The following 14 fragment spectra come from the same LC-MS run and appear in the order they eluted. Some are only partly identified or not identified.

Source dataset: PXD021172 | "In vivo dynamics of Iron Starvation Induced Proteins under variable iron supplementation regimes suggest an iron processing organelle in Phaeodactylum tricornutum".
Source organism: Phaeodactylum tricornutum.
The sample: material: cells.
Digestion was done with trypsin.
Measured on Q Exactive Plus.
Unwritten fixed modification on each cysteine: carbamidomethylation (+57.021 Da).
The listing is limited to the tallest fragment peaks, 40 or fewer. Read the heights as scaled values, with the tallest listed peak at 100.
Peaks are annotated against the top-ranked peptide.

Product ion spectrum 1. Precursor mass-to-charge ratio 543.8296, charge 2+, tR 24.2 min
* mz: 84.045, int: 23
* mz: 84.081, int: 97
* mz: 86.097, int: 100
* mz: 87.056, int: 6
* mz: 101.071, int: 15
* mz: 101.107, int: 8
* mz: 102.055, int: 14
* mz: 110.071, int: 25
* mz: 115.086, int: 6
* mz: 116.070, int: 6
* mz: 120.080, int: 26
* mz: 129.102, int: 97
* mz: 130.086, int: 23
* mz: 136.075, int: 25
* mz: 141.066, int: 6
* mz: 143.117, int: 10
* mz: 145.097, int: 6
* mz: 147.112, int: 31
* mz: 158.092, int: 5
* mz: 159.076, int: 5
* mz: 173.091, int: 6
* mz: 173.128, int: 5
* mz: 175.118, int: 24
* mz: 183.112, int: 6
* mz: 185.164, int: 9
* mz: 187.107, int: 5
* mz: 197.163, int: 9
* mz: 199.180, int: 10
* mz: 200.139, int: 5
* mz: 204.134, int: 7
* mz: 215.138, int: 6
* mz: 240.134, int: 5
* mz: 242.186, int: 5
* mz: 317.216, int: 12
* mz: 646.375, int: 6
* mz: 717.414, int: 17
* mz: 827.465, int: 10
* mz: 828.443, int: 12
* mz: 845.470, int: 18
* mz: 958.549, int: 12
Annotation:
84.045 → imm. E-H2O
84.081 → imm. K-NH3
86.097 → imm. L/I
101.071 → imm. Q
101.107 → a1
102.055 → imm. E
129.102 → y1-H2O
130.086 → y1-NH3
147.112 → y1
242.186 → b2
317.216 → y3
646.375 → y6
717.414 → y7
827.465 → b8
828.443 → y8-NH3
845.470 → y8
958.549 → y9
Rank 1: KLQASLEGIK
Confidence in the match: 0.99
Share of listed intensity explained: 69%
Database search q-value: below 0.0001

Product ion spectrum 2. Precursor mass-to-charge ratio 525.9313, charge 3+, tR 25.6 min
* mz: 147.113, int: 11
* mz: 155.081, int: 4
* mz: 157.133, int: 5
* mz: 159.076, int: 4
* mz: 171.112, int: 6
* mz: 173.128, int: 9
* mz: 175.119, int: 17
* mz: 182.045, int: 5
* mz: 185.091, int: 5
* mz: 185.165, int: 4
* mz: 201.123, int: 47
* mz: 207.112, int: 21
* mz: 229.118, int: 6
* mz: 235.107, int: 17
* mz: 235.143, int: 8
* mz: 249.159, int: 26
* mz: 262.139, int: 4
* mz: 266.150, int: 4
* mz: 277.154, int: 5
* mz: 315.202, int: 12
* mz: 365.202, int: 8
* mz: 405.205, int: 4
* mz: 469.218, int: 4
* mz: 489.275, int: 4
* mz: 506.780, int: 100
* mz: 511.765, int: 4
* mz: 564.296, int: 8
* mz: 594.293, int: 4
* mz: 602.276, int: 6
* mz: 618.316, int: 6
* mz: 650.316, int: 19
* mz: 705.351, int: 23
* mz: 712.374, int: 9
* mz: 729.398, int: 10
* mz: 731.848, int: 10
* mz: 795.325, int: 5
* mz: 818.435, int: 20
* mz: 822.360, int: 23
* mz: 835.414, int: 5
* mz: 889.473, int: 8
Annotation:
175.119 → y1
185.091 → int PS
249.159 → a2
277.154 → b2
365.202 → y6^2
506.780 → y9^2
564.296 → y10^2
650.316 → y12^2
712.374 → y6-NH3
729.398 → y6
731.848 → y13^2
Rank 1: LYGDDPSVPEATRR
Confidence in the match: 0.90
Share of listed intensity explained: 43%
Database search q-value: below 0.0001

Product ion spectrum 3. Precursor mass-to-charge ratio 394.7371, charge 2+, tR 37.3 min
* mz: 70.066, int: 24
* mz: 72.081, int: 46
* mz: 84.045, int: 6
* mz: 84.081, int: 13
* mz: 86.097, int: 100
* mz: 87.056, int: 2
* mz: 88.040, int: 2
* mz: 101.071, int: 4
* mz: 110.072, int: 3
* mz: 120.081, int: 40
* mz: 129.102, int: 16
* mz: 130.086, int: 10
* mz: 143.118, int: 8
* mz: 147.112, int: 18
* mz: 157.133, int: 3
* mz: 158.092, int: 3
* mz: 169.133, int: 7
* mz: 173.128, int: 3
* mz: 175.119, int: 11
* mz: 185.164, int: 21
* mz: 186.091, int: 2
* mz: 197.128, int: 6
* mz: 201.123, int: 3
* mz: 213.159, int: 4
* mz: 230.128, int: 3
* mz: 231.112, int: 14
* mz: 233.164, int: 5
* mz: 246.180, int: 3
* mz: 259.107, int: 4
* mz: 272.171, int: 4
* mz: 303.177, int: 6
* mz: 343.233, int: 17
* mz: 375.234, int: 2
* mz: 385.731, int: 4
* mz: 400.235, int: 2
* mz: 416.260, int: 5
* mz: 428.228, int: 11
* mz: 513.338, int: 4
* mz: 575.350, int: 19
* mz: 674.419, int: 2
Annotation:
70.066 → imm. P
72.081 → imm. V
84.045 → imm. Q-NH3
84.081 → imm. K-NH3
86.097 → imm. L/I
101.071 → a1
120.081 → imm. F
129.102 → y1-H2O
130.086 → y1-NH3
147.112 → y1
169.133 → int PV-CO
197.128 → int PV
246.180 → y2
259.107 → b2-NH3
343.233 → y3
385.731 → parent-H2O^2
428.228 → b4-H2O
513.338 → y5
Rank 1: QFGLPVK
Confidence in the match: 0.99
Share of listed intensity explained: 72%
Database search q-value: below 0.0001

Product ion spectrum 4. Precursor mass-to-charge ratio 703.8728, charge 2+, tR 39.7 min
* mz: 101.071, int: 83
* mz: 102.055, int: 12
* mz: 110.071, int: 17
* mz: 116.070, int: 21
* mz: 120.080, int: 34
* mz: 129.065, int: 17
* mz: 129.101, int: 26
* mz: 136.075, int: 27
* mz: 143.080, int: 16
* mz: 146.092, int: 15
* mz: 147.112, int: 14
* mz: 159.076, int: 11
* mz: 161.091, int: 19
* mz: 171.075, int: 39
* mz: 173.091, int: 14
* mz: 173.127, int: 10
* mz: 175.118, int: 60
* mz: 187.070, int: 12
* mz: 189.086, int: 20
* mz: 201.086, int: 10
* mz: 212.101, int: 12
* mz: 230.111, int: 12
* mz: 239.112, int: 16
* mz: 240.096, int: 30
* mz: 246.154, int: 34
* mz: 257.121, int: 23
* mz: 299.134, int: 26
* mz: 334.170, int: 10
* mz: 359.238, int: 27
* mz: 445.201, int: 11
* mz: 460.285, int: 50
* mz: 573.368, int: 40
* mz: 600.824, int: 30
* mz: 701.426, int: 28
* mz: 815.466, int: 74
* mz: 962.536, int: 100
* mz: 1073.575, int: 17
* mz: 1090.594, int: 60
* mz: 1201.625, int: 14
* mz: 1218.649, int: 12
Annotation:
101.071 → imm. Q
120.080 → imm. F
161.091 → a2
171.075 → b2-H2O
175.118 → y1
189.086 → b2
212.101 → int TQ-H2O
230.111 → int TQ
246.154 → y2
257.121 → int QQ
299.134 → b3-H2O
359.238 → y3
445.201 → b4
460.285 → y4
573.368 → y5
600.824 → y10-H2O^2
701.426 → y6
815.466 → y7
962.536 → y8
1073.575 → y9-NH3
1090.594 → y9
1201.625 → y10-NH3
1218.649 → y10
Rank 1: STQQFNQLTLAR
Confidence in the match: 0.99
Share of listed intensity explained: 75%
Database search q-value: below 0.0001

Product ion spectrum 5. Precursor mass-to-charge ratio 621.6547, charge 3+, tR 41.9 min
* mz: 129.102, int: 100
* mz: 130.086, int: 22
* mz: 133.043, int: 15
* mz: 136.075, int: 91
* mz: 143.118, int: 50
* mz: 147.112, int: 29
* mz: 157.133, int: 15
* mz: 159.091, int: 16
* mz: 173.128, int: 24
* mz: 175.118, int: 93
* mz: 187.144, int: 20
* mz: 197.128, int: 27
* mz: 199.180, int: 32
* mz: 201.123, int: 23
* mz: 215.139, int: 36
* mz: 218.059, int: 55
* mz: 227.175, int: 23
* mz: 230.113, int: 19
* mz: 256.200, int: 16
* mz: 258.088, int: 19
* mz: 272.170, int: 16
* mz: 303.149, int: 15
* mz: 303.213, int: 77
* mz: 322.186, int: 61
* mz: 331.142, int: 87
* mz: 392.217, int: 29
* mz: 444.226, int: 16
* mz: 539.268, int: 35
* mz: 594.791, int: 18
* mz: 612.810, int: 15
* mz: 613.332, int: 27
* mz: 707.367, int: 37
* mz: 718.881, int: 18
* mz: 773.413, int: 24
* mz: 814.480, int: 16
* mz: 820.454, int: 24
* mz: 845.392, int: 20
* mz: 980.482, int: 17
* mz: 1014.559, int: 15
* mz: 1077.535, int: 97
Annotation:
133.043 → a1
173.128 → int LS-CO
175.118 → y1
187.144 → int LT-CO
197.128 → int LT-H2O
199.180 → int LL-CO
201.123 → int LS
215.139 → int LT
218.059 → b2
227.175 → int LL
230.113 → int TQ
258.088 → int PC
303.149 → a3
303.213 → y2
331.142 → b3
444.226 → b4
539.268 → y9^2
594.791 → y10-NH3^2
707.367 → y6
820.454 → y7
980.482 → y8
1077.535 → y9
Rank 1: CGLLLTQPCLSTTDKR
Confidence in the match: 0.99
Share of listed intensity explained: 58%
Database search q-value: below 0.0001

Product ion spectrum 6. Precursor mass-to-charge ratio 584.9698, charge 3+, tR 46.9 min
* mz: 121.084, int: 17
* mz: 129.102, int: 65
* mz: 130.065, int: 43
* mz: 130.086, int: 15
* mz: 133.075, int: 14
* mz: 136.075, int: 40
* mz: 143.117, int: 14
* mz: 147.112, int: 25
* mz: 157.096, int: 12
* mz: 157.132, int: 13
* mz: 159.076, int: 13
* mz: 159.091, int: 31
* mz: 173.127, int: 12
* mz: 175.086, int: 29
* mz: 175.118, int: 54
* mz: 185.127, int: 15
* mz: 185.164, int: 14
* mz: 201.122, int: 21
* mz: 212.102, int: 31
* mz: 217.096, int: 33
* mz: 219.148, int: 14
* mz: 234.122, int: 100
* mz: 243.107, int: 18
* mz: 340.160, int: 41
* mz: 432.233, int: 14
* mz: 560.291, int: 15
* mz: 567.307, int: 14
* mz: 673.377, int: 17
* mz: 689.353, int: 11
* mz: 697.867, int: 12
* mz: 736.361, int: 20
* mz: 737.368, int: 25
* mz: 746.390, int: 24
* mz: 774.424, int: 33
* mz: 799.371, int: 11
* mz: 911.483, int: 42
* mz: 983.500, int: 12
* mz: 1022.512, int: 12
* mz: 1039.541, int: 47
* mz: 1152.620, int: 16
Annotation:
159.091 → imm. W
175.118 → y1
212.102 → int PN
234.122 → a2
243.107 → int NQ
340.160 → int PNQ
432.233 → y3
560.291 → y4
673.377 → y5
689.353 → y11-NH3^2
697.867 → y11^2
746.390 → y12^2
774.424 → y6
911.483 → y7
1022.512 → y8-NH3
1039.541 → y8
1152.620 → y9
Rank 1: NFPNQIQHTLQWAR
Confidence in the match: 0.99
Share of listed intensity explained: 51%
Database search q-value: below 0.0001

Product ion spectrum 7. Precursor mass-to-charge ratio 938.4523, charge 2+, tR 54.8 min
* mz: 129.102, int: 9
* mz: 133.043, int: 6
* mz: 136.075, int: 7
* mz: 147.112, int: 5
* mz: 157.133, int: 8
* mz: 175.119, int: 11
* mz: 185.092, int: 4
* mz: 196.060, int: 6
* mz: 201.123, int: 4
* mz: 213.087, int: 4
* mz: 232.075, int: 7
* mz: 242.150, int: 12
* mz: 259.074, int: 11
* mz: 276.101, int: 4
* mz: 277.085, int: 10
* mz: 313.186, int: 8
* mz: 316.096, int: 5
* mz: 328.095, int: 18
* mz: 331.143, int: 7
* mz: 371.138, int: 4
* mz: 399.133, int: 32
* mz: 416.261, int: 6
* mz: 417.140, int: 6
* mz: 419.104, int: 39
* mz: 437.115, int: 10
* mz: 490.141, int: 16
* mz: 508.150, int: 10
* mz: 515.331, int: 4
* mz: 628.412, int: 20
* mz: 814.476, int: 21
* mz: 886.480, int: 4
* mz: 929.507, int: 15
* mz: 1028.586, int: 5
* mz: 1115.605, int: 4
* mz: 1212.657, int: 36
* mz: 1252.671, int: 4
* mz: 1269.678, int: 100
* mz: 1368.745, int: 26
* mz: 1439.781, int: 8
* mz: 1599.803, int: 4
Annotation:
133.043 → imm. C(cam)
175.119 → y1
185.092 → int PS
213.087 → b2-CH4SO
232.075 → int CA
242.150 → int QL
259.074 → b2-H2O
277.085 → b2
331.143 → int CAV
416.261 → y3
419.104 → b3-H2O
437.115 → b3
490.141 → b4-H2O
508.150 → b4
515.331 → y4
628.412 → y5
814.476 → y7
929.507 → y8
1115.605 → y10
1212.657 → y11
1269.678 → y12
1368.745 → y13
1439.781 → y14
1599.803 → y15
Rank 1: EM[Oxidation]CAVGPSVDADLVQLR
Confidence in the match: 0.99
Share of listed intensity explained: 75%
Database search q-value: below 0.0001

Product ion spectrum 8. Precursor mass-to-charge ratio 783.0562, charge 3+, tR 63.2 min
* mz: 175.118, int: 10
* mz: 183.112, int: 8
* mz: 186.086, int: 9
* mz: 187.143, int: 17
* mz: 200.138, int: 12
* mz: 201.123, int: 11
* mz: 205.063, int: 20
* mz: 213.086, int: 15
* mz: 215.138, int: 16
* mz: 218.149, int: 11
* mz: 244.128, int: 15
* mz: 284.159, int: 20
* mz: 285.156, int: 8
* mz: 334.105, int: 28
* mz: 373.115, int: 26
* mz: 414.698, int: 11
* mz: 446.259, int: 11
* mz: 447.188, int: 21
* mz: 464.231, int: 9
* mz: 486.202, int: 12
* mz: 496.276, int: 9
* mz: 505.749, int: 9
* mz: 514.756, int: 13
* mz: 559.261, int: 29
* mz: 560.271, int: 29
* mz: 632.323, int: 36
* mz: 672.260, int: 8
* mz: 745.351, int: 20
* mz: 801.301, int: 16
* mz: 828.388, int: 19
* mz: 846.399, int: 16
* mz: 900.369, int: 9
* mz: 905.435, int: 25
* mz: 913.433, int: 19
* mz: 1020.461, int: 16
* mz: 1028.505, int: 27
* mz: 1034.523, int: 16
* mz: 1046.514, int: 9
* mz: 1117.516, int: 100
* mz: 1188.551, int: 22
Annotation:
186.086 → int GQ
187.143 → int TL-CO
200.138 → y2-H2O
201.123 → y2-NH3
205.063 → b2
213.086 → int PD
215.138 → int TL
218.149 → y2
334.105 → b3
373.115 → int PDC
446.259 → y4
447.188 → b4
486.202 → int PDCI
496.276 → b5-CH4SO
559.261 → y10^2
560.271 → b5
632.323 → y6
672.260 → int PDCIGE
745.351 → b7
828.388 → b8-H2O
846.399 → b8
905.435 → y8
1020.461 → y9
1028.505 → b10-H2O
1046.514 → b10
1117.516 → y10
1188.551 → y11
Rank 1: M[Oxidation]GELLGQTVTLAPDCIGEEVAK
Confidence in the match: 0.99
Share of listed intensity explained: 78%
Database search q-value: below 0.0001

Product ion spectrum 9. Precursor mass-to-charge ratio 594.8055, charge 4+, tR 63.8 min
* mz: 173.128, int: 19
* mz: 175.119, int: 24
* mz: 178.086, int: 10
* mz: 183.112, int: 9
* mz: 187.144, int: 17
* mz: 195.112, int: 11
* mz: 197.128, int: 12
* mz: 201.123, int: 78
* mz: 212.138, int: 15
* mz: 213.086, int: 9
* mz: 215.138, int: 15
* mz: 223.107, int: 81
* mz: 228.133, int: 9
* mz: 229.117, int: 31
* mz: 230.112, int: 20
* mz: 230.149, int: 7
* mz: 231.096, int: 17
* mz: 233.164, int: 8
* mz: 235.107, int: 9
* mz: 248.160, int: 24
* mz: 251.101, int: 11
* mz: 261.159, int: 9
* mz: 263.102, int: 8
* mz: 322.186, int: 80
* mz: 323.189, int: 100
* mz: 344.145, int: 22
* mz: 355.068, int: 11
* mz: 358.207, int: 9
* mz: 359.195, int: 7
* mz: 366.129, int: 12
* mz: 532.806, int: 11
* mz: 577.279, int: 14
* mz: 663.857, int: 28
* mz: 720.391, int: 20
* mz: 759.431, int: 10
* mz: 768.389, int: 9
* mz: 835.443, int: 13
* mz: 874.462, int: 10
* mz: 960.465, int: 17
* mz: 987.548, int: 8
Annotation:
223.107 → a2
230.149 → y2-H2O
248.160 → y2
251.101 → b2
344.145 → int DLD
359.195 → y3-H2O
366.129 → b3
532.806 → y9^2
663.857 → y11^2
720.391 → y12^2
835.443 → y14^2
Rank 1: SYDLDITEIFDGNKKFIETK
Confidence in the match: 0.90
Share of listed intensity explained: 28%
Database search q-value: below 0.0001

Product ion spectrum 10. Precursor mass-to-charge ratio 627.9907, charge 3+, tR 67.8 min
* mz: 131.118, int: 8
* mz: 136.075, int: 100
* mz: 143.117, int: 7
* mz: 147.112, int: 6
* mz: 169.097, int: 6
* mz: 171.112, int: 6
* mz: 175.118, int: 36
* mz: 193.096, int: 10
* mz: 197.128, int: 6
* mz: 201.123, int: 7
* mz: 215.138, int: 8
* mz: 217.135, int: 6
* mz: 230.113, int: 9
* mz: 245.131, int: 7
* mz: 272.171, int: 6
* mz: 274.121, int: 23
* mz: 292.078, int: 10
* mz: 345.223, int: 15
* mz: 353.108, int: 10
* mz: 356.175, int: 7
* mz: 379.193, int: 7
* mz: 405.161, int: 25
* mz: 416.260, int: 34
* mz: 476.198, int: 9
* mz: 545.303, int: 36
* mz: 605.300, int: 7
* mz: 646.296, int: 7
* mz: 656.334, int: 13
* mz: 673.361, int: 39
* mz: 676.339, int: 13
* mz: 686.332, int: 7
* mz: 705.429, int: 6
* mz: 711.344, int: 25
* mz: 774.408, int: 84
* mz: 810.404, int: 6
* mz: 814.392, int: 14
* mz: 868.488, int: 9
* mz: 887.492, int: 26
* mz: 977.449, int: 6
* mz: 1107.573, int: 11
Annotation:
136.075 → imm. Y
143.117 → int AV-CO
171.112 → int AV
175.118 → y1
197.128 → int LT-H2O
215.138 → int LT
230.113 → int TQ
274.121 → b2
345.223 → y3
379.193 → y7-NH3^2
416.260 → y4
545.303 → y5
656.334 → y6-NH3
673.361 → y6
686.332 → b6-H2O
774.408 → y7
814.392 → b8-H2O
887.492 → y8
977.449 → b9-H2O
1107.573 → y10
Rank 1: ICM[Oxidation]LAVAGYLTQEAGIR
Confidence in the match: 0.99
Share of listed intensity explained: 72%
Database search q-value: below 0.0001

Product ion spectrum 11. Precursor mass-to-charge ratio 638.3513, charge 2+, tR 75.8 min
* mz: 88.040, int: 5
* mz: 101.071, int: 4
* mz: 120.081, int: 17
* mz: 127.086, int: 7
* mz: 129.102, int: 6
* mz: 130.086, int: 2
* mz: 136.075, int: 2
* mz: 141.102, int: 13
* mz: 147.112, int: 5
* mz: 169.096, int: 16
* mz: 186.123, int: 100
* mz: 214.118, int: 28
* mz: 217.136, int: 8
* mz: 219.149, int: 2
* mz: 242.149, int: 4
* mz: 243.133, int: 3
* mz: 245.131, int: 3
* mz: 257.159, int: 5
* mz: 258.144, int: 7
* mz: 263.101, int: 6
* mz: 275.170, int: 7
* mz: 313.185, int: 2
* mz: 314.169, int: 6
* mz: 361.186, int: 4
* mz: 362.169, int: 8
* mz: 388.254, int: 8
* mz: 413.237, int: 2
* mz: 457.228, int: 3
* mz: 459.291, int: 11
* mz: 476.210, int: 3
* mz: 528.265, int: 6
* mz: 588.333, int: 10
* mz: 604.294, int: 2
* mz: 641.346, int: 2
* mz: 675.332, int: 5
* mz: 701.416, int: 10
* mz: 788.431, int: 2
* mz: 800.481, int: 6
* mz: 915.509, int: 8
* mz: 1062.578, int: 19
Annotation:
88.040 → imm. D
101.071 → imm. Q
120.081 → imm. F
129.102 → y1-H2O
130.086 → y1-NH3
147.112 → y1
186.123 → a2
214.118 → b2
242.149 → int LQ
243.133 → int IE
257.159 → y2-H2O
258.144 → y2-NH3
263.101 → int FD
275.170 → y2
313.185 → int ALQ
314.169 → int IEA
361.186 → b3
362.169 → int VFD
388.254 → y3
413.237 → int VIEA
457.228 → int DVIE
459.291 → y4
476.210 → b4
588.333 → y5
701.416 → y6
800.481 → y7
915.509 → y8
1062.578 → y9
Rank 1: NVFDVIEALQK
Confidence in the match: 0.99
Share of listed intensity explained: 81%
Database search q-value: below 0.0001

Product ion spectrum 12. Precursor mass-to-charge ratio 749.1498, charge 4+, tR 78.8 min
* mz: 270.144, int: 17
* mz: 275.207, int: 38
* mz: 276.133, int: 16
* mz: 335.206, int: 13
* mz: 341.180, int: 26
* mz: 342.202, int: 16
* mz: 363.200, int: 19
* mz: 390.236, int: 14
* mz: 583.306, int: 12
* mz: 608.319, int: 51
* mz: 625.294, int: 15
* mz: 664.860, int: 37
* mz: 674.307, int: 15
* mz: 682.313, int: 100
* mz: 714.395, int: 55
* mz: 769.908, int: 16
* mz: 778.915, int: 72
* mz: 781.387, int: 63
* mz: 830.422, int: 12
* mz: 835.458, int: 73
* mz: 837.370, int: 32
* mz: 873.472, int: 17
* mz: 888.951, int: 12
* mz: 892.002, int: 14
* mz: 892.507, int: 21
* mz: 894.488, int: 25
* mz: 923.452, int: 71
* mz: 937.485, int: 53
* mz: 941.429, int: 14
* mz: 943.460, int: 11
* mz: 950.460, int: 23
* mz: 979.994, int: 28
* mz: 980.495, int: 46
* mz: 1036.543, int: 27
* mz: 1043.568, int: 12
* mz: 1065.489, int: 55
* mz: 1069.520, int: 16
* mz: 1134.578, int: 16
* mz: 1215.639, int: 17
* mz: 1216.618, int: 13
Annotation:
625.294 → y5
682.313 → y6
781.387 → y7
Rank 1: FVTYALTAVALQHLGLGTDQLVGTYGER
Confidence in the match: 0.60

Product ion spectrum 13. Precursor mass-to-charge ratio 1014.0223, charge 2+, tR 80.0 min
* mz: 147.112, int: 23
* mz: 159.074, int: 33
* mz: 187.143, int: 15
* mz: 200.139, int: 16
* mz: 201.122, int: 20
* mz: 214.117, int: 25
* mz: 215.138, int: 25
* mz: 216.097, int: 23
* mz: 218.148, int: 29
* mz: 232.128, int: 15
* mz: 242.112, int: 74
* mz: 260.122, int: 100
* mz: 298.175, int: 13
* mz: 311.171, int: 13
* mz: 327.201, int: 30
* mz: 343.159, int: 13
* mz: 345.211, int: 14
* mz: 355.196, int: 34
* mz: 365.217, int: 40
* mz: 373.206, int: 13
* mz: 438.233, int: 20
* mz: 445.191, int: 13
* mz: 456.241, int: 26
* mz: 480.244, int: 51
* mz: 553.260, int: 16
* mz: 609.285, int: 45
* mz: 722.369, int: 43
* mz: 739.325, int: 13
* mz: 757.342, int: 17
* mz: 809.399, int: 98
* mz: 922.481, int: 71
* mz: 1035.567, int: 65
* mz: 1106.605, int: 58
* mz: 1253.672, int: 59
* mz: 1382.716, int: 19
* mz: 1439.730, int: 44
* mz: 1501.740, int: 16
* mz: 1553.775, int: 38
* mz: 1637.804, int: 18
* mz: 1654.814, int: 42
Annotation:
147.112 → y1
159.074 → b2
187.143 → int TL-CO
200.139 → y2-H2O
201.122 → y2-NH3
215.138 → int TL
216.097 → int TN
218.148 → y2
232.128 → a3
242.112 → b3-H2O
260.122 → b3
345.211 → a4
355.196 → b4-H2O
365.217 → y3
373.206 → b4
445.191 → int SLED
456.241 → b5-H2O
480.244 → y4
609.285 → y5
722.369 → y6
809.399 → y7
922.481 → y8
1035.567 → y9
1106.605 → y10
1253.672 → y11
1382.716 → y12
1439.730 → y13
1553.775 → y14
1637.804 → y15-NH3
1654.814 → y15
Rank 1: TGTLTNGEFALLSLEDFAK
Confidence in the match: 0.99
Share of listed intensity explained: 87%
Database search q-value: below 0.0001

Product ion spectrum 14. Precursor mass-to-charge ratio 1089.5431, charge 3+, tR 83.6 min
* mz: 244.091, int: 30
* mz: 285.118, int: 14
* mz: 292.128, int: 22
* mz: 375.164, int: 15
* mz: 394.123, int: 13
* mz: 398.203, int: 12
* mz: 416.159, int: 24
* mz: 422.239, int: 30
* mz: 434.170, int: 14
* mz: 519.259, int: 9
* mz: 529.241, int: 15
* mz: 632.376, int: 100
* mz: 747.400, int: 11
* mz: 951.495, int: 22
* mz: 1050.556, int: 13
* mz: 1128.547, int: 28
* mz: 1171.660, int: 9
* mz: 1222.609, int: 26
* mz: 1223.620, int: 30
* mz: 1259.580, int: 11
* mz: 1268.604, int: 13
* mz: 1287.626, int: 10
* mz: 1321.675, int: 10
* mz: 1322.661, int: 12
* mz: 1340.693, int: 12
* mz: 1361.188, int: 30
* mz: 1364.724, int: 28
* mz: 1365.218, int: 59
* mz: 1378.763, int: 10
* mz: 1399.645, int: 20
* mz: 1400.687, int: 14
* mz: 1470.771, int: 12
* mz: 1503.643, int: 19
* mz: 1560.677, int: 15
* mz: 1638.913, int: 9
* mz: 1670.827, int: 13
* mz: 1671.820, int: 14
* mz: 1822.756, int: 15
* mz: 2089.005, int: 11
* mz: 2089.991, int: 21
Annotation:
416.159 → b4-H2O
422.239 → y4
434.170 → b4
529.241 → b5-H2O
632.376 → y6
747.400 → y7
951.495 → y9
1050.556 → y10
1222.609 → y12
1223.620 → y12 M+1
1321.675 → y13
Rank 1: MSQSLPFMERPAALDGTLVGDVGFDPLGFAK
Confidence in the match: 0.90
Share of listed intensity explained: 37%
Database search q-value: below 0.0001